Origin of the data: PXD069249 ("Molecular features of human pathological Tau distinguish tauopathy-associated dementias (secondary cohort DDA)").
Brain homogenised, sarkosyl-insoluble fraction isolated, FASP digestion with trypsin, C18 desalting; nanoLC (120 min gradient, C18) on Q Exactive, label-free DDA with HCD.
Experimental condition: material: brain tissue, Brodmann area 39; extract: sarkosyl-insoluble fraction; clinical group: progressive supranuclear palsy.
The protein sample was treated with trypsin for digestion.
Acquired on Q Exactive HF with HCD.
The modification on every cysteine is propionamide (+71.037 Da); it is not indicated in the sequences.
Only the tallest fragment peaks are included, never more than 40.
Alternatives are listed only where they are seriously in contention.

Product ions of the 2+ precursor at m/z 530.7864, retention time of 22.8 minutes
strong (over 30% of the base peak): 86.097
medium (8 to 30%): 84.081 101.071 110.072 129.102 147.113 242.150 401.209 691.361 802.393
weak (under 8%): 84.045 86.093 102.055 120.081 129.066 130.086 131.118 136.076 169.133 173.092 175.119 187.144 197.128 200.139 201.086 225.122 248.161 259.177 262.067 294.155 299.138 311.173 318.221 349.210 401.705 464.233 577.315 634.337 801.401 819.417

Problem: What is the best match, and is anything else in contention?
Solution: {"GAIQGGLDTTK": 0.99}

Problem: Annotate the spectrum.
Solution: {"Imm-Q-NH3": 84.05, "Imm-K-NH3": 84.08, "Imm-L/I": 86.10, "a2": 101.07, "b2": 129.07, "y1-H2O": 129.10, "y1-NH3": 130.09, "y1": 147.11, "b3": 242.15, "y2": 248.16, "y3": 349.21, "y8-H2O^2+": 401.21, "y8-NH3^2+": 401.71, "y4": 464.23, "y5": 577.32, "y6": 634.34, "y7": 691.36, "y8-H2O": 801.40, "y8-NH3": 802.39, "y8": 819.42}